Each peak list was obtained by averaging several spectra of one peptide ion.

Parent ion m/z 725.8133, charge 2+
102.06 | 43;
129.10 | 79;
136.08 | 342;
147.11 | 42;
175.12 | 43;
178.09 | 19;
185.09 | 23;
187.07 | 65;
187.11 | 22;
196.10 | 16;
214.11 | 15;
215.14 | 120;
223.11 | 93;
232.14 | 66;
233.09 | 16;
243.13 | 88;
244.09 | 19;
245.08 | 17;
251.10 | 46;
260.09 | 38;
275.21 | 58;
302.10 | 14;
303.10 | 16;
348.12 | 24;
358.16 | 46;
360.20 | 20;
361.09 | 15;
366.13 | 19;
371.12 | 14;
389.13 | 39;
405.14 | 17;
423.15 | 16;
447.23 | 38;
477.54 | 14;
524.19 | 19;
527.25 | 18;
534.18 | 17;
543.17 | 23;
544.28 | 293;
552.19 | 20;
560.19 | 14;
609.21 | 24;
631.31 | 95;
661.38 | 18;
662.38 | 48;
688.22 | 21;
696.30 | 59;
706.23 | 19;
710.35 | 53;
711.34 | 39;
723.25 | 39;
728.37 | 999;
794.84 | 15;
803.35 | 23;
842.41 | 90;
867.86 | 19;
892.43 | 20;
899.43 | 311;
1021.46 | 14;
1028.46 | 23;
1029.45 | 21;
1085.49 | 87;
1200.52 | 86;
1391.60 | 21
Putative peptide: YSDGEGNPSPSQGR
Match confidence: 99%
Monoisotopic mass: 1449.6120 Da
Backbone bonds with an ion: 12 of 13
Protein's organism: Mus musculus
Assignments: 175.12 -> y(1) +R | 232.14 -> y(2) +G | 360.20 -> y(3) +Q | 447.23 -> y(4) +S | 544.28 -> y(5) +P | 631.31 -> y(6) +S | 728.37 -> y(7) +P | 842.41 -> y(8) +N | 899.43 -> y(9) +G | 1028.46 -> y(10) +E | 1085.49 -> y(11) +G | 1200.52 -> y(12) +D | 251.10 -> b(2) +YS | 366.13 -> b(3) +D | 423.15 -> b(4) +G | 552.19 -> b(5) +E | 609.21 -> b(6) +G | 527.25 -> y(5)-NH3 | 710.35 -> y(7)-H2O | 711.34 -> y(7)-NH3 | 233.09 -> b(2)-H2O | 348.12 -> b(3)-H2O | 405.14 -> b(4)-H2O | 534.18 -> b(5)-H2O | 706.23 -> b(7)-NH3 | 223.11 -> a(2) | 524.19 -> a(5) | 185.09 -> int(PS) | 187.07 -> int(GE) | 244.09 -> int(GEG) | 260.09 -> int(SDG) | 302.10 -> int(DGE) | 389.13 -> int(SDGE) | 102.06 -> immonium E | 136.08 -> immonium Y | 1029.45 -> y(10) isotope

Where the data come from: Organism of origin: Mus musculus. Fragmentation | HCD.